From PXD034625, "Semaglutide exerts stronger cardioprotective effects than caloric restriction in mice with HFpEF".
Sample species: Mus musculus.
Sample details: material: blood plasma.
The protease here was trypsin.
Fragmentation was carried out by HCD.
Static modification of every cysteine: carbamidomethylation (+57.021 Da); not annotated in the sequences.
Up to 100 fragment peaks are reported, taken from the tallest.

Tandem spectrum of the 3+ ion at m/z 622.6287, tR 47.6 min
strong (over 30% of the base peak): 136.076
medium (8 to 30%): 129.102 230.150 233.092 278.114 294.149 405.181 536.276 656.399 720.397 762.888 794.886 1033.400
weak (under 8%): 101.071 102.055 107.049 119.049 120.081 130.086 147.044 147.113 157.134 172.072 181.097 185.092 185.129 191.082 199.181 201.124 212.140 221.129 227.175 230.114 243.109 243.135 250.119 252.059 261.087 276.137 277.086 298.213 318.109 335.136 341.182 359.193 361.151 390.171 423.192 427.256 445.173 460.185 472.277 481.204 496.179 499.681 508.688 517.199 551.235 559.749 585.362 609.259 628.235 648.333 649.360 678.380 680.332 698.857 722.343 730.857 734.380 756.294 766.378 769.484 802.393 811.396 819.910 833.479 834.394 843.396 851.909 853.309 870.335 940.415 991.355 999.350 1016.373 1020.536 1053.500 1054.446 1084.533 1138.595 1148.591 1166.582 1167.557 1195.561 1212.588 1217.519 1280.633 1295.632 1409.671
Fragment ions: 101.07 (Q immonium), 102.06 (E immonium), 120.08 (F immonium), 129.10 (y1-H2O+), 130.09 (y1-NH3+), 136.08 (Y immonium), 147.11 (y1+), 157.13 (internal IA-CO), 172.07 (internal NG), 185.13 (internal IA), 199.18 (internal LI-CO), 227.18 (internal LI), 230.11 (internal GAT), 230.15 (y2-CH4SO+), 243.11 (internal QN), 243.14 (internal IE), 250.12 (a2+), 252.06 (internal ND(na)), 261.09 (b2-NH3+), 276.14 (y2-H2O+), 277.09 (internal EM(ox)), 278.11 (b2+), 294.15 (y2+), 298.21 (internal IAL), 318.11 (b3-NH3+), 335.14 (b3+), 359.19 (y3-CH4SO+), 390.17 (internal IEM(ox)), 405.18 (y3-H2O+), 423.19 (y3+), 427.26 (internal ALIE), 472.28 (y4-CH4SO+), 536.28 (y4+), 585.36 (y5-CH4SO+), 648.33 (y11-CH4SO++), 649.36 (y5+), 656.40 (y6-CH4SO+), 680.33 (y11++), 698.86 (y12-CH4SO++), 720.40 (y6+), 722.34 (y12-NH3++), 730.86 (y12++), 734.38 (y13-CH4SO++), 762.89 (y14-CH4SO++), 766.38 (y13++), 769.48 (y7-CH4SO+), 794.89 (y14++), 819.91 (y15-CH4SO++), 833.48 (y7+), 843.40 (y15-NH3++), 851.91 (y15++), 1016.37 (b9-NH3+), 1020.54 (y9-CH4SO+), 1033.40 (b9+), 1084.53 (y9+), 1148.59 (y10-CH4SO+), 1195.56 (y10-NH3+), 1212.59 (y10+), 1217.52 (b11+)
Hits: {"YNGATFQNDIALIEM(ox)K plus a sodium ion in place of a proton (+21.982 Da), site not determined": 0.90}
Source protein: Complement factor I (Cfi, Q61129) | Position in protein: 441-456 | Species: Mus musculus